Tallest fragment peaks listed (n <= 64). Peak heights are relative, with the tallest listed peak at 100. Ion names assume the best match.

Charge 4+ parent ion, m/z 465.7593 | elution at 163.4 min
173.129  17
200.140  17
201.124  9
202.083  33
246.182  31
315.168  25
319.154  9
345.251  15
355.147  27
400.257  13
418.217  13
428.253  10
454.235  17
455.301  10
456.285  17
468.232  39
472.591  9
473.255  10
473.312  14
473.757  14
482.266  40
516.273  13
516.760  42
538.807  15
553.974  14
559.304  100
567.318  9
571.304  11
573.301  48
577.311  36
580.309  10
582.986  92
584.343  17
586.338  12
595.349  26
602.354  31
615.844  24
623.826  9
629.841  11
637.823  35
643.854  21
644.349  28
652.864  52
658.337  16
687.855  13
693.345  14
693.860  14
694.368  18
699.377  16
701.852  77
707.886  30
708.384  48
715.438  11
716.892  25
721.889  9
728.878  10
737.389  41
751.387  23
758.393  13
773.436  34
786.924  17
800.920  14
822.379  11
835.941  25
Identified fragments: -
Likeliest peptide: not identified

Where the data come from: The sample: material: cell lysate; treatment: vehicle (DMSO); time: 4 h. Proteolytic enzyme: trypsin. Data were collected on Orbitrap Fusion.